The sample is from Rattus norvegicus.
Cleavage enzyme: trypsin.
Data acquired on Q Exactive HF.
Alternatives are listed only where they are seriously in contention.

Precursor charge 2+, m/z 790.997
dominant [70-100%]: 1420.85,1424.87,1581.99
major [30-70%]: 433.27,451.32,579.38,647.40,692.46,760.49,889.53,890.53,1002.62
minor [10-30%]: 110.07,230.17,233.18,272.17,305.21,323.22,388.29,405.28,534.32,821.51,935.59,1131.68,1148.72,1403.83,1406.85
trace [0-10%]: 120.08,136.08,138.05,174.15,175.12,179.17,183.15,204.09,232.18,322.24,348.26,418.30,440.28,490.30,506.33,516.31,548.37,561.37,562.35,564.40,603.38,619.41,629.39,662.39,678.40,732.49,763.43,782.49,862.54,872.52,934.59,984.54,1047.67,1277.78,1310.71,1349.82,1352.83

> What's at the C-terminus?
Lysine, written K.

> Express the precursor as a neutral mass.
Computed: 1579.979 Da. Method: (m/z − 1.00728) × 2.

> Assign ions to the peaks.
451.32 y1+ +K(tmtpro); 579.38 y2+ +Q; 692.46 y3+ +I; 821.51 y4+ +E; 934.59 y5+ +L; 1047.67 y6+ +L; 1148.72 y7+ +T; 433.27 b1+ +(tmtpro)-Q; 534.32 b2+ +T; 647.40 b3+ +L; 760.49 b4+ +L; 889.53 b5+ +E; 1002.62 b6+ +I; 561.37 y2-H2O+; 562.35 y2-NH3+; 516.31 b2-H2O+; 629.39 b3-H2O+; 405.28 a1+; 506.33 a2+; 619.41 a3+; 732.49 a4+; 305.21 cleaved tag

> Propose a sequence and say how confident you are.
(tmtpro)-QTLLEIQK(tmtpro)
Confidence: 99%

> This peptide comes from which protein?
Chloride channel CLIC-like protein 1 (Clcc1, Q9WU61), residues 132 to 139.

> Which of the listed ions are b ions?
b1, b2, b3, b4, b5 and b6.

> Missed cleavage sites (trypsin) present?
No missed sites.

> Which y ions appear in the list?
y1, y2, y3, y4, y5, y6 and y7.